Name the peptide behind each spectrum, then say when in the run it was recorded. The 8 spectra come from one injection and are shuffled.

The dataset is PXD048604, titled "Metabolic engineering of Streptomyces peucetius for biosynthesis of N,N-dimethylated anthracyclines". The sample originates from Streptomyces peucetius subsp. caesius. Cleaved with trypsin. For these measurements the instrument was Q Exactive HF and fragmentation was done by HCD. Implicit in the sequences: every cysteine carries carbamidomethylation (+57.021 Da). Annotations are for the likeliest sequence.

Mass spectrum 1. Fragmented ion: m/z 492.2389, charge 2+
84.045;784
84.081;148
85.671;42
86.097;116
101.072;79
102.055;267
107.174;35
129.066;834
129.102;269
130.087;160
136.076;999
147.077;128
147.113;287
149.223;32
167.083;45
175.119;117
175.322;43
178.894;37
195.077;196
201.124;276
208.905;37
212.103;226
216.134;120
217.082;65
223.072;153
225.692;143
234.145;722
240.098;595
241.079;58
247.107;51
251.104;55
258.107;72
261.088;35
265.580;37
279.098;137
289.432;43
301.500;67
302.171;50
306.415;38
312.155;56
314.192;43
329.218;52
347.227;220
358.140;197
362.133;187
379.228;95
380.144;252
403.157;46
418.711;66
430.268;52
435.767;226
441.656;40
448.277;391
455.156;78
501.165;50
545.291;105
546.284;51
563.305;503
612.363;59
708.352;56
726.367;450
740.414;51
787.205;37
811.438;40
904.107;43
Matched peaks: y(1) 147.11; y(2) 234.15; y(3) 347.23; y(4) 448.28; y(5) 563.31; y(6) 726.37; b(2) 258.11; y(1)-H2O 129.10; y(1)-NH3 130.09; y(2)-H2O 216.13; y(3)-H2O 329.22; y(4)-H2O 430.27; y(5)-H2O 545.29; y(6)-H2O 708.35; y(7)-H2O²⁺ 418.71; b(2)-H2O 240.10; b(3)-H2O 403.16; a(1) 102.06; int. LS 201.12; int. DT 217.08; int. YD-CO 251.10; int. YD 279.10; int. TLS 302.17; int. YDT-H2O 362.13; int. YDT 380.14; immonium E-H2O 84.05; immonium K-NH3 84.08; immonium L/I 86.10; immonium Q 101.07; immonium Y 136.08
ID: EQYDTLSK
Confidence: secure, 99%
Also possible: -
Recorded at 22.1 min

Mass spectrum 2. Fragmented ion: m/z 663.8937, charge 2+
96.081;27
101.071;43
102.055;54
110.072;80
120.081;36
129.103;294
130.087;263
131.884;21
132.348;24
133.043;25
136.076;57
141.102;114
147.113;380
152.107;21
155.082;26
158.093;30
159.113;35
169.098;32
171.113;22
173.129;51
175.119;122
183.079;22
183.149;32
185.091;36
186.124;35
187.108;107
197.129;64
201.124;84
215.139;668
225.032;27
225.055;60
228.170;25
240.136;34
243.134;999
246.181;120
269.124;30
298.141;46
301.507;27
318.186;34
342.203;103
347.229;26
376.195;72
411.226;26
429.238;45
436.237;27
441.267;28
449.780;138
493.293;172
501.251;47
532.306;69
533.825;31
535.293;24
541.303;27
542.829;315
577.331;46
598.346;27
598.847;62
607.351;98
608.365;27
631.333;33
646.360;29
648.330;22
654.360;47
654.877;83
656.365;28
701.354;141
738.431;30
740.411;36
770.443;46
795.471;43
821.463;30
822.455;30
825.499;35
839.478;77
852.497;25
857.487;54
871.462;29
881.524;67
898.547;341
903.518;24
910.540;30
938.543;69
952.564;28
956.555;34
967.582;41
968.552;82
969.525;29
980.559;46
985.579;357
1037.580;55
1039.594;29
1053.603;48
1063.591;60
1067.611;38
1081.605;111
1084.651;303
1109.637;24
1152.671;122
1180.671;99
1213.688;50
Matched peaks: y(1) 147.11; y(2) 246.18; y(3) 347.23; y(5) 532.31; y(8) 898.55; y(8)²⁺ 449.78; y(9) 985.58; y(9)²⁺ 493.29; y(10) 1084.65; y(10)²⁺ 542.83; y(11) 1213.69; y(11)²⁺ 607.35; b(2) 243.13; b(3) 342.20; b(4) 429.24; b(7) 795.47; b(8) 852.50; b(9) 980.56; b(10) 1081.61; b(10)²⁺ 541.30; b(11) 1180.67; y(1)-H2O 129.10; y(1)-NH3 130.09; y(2)-H2O 228.17; y(8)-NH3 881.52; y(8)-NH3²⁺ 441.27; y(9)-H2O 967.58; y(9)-NH3 968.55; y(10)-NH3 1067.61; y(10)-H2O²⁺ 533.83; y(11)-H2O²⁺ 598.35; b(4)-H2O 411.23; b(10)-H2O 1063.59; a(2) 215.14; a(9) 952.56; a(10) 1053.60; a(11) 1152.67; p-H2O²⁺ 654.88; int. VS-CO 159.11; int. VS-H2O 169.10; int. TV-CO 173.13; int. SP 185.09; int. VS 187.11; int. TV 201.12; immonium Q 101.07; immonium E 102.06
ID: LEVSPLRGQTVK
Confidence: secure, 99%
Also possible: -
Recorded at 30.9 min

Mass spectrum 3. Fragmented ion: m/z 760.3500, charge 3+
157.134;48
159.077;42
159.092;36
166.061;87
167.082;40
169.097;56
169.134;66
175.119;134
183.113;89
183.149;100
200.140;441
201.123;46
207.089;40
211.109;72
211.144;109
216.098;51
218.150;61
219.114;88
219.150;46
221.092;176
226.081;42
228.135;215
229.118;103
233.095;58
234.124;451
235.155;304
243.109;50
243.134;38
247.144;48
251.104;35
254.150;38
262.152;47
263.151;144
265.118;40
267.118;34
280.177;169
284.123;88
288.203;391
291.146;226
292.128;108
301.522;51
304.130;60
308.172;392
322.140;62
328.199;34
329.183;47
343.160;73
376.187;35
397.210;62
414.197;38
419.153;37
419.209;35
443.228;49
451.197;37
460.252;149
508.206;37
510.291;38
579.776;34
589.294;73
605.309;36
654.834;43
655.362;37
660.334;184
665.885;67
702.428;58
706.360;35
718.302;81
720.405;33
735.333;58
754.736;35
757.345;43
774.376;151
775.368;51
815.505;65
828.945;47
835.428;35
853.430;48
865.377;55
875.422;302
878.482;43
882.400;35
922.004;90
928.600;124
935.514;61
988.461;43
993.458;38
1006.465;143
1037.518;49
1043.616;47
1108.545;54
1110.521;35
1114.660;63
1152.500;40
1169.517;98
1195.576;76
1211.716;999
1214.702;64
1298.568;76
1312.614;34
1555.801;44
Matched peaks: y(2) 218.15; y(4) 460.25; y(5) 589.29; y(6) 660.33; y(7) 774.38; y(8) 875.42; y(9) 1006.47; y(10) 1169.52; y(11) 1298.57; b(2) 228.14; b(3) 343.16; b(4) 414.20; b(7) 735.33; b(8) 882.40; b(10) 1110.52; y(2)-NH3 201.12; y(3)-H2O 328.20; y(3)-NH3 329.18; y(4)-NH3 443.23; y(7)-NH3 757.35; y(9)-H2O 988.46; y(10)-NH3 1152.50; b(2)-NH3 211.11; b(7)-NH3 718.30; b(8)-NH3 865.38; a(2) 200.14; int. ASY-H2O 304.13; int. ASY 322.14; int. FVE 376.19
ID: NLDASYAFVEYMTNAENQAK
Confidence: secure, 99%
Also possible: -
Recorded at 63.4 min

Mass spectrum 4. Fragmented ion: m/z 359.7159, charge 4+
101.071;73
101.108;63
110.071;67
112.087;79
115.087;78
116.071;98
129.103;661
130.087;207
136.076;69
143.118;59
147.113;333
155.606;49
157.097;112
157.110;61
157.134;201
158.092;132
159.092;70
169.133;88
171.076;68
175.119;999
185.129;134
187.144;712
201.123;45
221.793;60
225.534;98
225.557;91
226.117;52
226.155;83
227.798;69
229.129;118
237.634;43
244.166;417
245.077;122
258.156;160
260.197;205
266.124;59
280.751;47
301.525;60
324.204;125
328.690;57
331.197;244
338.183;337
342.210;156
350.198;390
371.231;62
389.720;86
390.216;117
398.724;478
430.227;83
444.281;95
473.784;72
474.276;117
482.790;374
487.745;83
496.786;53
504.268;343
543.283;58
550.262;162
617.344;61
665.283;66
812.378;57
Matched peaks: y(1) 147.11; y(2) 244.17; y(3) 331.20; y(4) 444.28; b(2) 258.16; b(5) 543.28; b(6)²⁺ 350.20; b(7)²⁺ 398.72; b(9)²⁺ 496.79; y(1)-H2O 129.10; y(1)-NH3 130.09; y(2)-H2O 226.16; y(3)-H2O²⁺ 157.10; b(3)-NH3 338.18; b(7)-H2O²⁺ 389.72; immonium K 101.11; immonium R-NH3 112.09
ID: RTPSTRPPVLSPK
Confidence: secure, 99%
Also possible: -
Recorded at 23.9 min

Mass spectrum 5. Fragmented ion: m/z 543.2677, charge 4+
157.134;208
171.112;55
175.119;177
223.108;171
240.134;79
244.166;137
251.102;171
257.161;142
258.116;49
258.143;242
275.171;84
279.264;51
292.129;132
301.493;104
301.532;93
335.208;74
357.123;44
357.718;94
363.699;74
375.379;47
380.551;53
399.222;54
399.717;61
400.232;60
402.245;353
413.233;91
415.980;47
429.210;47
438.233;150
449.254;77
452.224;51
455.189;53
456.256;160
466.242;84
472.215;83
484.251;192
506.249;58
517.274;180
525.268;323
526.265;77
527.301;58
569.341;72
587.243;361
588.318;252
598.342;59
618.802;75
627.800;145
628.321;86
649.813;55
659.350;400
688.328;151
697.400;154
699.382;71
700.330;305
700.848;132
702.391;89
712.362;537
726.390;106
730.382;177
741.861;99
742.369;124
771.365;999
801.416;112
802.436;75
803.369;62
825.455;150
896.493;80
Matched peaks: y(2) 275.17; y(3) 438.23; y(4) 525.27; y(5) 688.33; y(6) 803.37; y(17)³⁺ 700.33; b(4) 456.26; b(5) 527.30; b(7) 771.37; b(11)²⁺ 627.80; b(13)²⁺ 741.86; y(2)-H2O 257.16; y(2)-NH3 258.14; b(11)-H2O²⁺ 618.80; a(2) 157.13; int. DRAE 472.22; int. PRET 484.25; int. PRETLD 712.36; b(13)²⁺+i 742.37
ID: ALDRAEDPRETLDYSYQK
Confidence: secure, 99%
Also possible: -
Probable second peptide in the scan: VALRDAAQAAAADGAVR (3+), giving b(2) 171.11; y(1) 175.12; y(4) 402.25; y(5) 517.27; y(7) 659.35; b(7) 697.40; y(8) 730.38; y(9) 801.42; b(8) 825.46; b(9) 896.49
Recorded at 33.0 min

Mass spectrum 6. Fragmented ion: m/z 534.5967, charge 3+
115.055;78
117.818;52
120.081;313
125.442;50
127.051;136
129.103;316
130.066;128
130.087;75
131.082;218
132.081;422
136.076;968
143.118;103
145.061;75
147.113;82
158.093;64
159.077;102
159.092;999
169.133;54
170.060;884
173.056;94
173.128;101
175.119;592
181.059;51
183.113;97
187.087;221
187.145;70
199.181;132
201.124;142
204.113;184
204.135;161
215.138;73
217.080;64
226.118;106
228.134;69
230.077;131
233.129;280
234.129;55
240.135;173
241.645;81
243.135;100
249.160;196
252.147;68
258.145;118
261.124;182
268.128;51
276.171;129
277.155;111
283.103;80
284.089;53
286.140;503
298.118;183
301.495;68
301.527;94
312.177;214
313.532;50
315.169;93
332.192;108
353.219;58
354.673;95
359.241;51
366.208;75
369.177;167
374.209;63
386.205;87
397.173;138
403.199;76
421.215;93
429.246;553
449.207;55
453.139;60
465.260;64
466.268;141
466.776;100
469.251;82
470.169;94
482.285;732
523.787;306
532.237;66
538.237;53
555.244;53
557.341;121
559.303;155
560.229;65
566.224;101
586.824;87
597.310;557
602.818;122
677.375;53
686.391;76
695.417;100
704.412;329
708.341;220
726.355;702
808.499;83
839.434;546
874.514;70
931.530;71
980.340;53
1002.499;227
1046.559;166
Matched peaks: y(1) 175.12; y(2) 312.18; y(4) 482.29; y(4)²⁺ 241.65; y(5) 597.31; y(6) 726.36; y(7) 839.43; y(8) 1002.50; y(12)²⁺ 708.34; y(1)-NH3 158.09; y(4)-NH3 465.26; y(4)-NH3²⁺ 233.13; y(6)-H2O²⁺ 354.67; b(2)-NH3 298.12; b(4)-NH3 470.17; int. GDL 286.14; immonium Y 136.08; immonium W 159.09
ID: WQGDLYLEDGLHR
Confidence: secure, 99%
Also possible: -
Recorded at 45.3 min

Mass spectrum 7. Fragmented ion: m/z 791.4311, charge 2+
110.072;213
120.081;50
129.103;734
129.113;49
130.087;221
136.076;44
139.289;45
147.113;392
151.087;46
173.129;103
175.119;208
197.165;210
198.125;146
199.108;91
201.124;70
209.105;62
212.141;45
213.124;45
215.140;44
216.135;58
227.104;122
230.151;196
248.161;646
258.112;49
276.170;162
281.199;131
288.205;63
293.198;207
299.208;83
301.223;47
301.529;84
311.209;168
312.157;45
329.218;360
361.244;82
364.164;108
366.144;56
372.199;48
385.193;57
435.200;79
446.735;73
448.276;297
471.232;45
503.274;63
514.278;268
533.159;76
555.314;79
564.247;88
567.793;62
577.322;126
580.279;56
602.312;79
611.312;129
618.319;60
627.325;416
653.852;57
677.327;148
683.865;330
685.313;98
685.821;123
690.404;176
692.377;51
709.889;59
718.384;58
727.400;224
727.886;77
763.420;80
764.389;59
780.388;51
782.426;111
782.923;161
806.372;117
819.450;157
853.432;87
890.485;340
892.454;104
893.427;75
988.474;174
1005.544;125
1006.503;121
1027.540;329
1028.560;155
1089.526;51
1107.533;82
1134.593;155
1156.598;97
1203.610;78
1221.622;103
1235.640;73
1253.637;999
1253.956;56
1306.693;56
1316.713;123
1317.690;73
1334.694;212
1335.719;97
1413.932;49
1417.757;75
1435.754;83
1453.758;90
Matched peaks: y(1) 147.11; y(2) 248.16; y(3) 361.24; y(4) 448.28; y(5) 577.32; y(6) 690.40; y(7) 819.45; y(8) 890.49; y(9) 1027.54; y(9)²⁺ 514.28; y(10) 1156.60; y(11) 1253.64; y(11)²⁺ 627.33; y(12)²⁺ 683.87; y(13) 1453.76; b(2) 216.14; b(3) 329.22; b(5) 555.31; b(6) 692.38; b(7) 763.42; b(8) 892.45; b(8)²⁺ 446.74; b(9) 1005.54; b(9)²⁺ 503.27; b(10) 1134.59; b(10)²⁺ 567.79; b(11) 1221.62; b(11)²⁺ 611.31; b(12) 1334.69; b(13) 1435.75; b(13)²⁺ 718.38; y(1)-H2O 129.10; y(1)-NH3 130.09; y(2)-H2O 230.15; y(11)-H2O 1235.64; y(11)-H2O²⁺ 618.32; b(2)-H2O 198.13; b(2)-NH3 199.11; b(3)-H2O 311.21; b(11)-H2O 1203.61; b(11)-H2O²⁺ 602.31; b(12)-NH3 1317.69; b(13)-H2O 1417.76; a(3) 301.22; p-H2O²⁺ 782.43; p-NH3²⁺ 782.92; int. SL-CO 173.13; int. SL 201.12; int. HA 209.11; int. LT 215.14; int. PE 227.10; int. PEH 364.16; int. PEHA 435.20; int. PEHAE 564.25; int. PEHAEI 677.33; immonium H 110.07
ID: KSLPEHAEIESLTK
Confidence: secure, 99%
Also possible: -
Recorded at 30.2 min

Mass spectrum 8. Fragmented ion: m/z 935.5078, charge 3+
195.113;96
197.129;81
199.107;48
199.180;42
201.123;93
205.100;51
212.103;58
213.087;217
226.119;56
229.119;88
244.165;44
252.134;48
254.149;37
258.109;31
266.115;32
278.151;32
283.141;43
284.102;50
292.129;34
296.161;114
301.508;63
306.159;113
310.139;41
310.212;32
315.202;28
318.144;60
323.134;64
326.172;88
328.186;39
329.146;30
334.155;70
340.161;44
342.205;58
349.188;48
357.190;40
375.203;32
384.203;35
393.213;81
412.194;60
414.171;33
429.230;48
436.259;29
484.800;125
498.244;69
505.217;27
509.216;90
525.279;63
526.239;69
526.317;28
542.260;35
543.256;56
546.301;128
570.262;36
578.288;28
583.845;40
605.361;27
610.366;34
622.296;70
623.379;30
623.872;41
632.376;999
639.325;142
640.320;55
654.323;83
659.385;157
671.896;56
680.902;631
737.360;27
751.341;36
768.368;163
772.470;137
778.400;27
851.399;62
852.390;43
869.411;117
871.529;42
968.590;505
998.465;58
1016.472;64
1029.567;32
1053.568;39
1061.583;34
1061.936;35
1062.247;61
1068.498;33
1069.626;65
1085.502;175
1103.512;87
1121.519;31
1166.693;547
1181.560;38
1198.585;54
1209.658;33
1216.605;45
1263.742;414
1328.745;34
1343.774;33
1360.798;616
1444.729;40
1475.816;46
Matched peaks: y(5) 546.30; y(6) 659.39; y(7) 772.47; y(8) 871.53; y(9) 968.59; y(9)²⁺ 484.80; y(10) 1069.63; y(11) 1166.69; y(11)²⁺ 583.85; y(12) 1263.74; y(12)²⁺ 632.38; y(13) 1360.80; y(13)²⁺ 680.90; y(14) 1475.82; b(2) 212.10; b(3) 283.14; b(4) 340.16; b(5) 526.24; b(6) 639.33; b(7) 768.37; b(8) 869.41; b(9) 1016.47; b(10) 1103.51; b(11) 1216.61; b(13) 1444.73; y(10)-H2O²⁺ 526.32; y(12)-H2O²⁺ 623.38; y(12)-NH3²⁺ 623.87; y(13)-NH3 1343.77; y(13)-H2O²⁺ 671.90; b(3)-NH3 266.12; b(4)-NH3 323.13; b(5)-NH3 509.22; b(6)-NH3 622.30; b(7)-NH3 751.34; b(8)-H2O 851.40; b(8)-NH3 852.39; b(9)-H2O 998.47; b(10)-H2O 1085.50; b(11)-H2O 1198.59; a(5) 498.24; int. PP 195.11; int. PV 197.13; int. PT 199.11; int. SL 201.12; int. DP 213.09; int. PAG 226.12; int. ID 229.12; int. PPT-H2O 278.15; int. PPT 296.16; int. DPP 310.14; int. PVI 310.21; int. IDP 326.17; int. LID 342.21; int. GWL 357.19; int. PPPT 393.21; int. PAGWL 525.28; int. PAGWLE 654.32
ID: NPAGWLETFSLIDPPPTPVILSVNAR
Confidence: secure, 99%
Also possible: -
Recorded at 67.8 min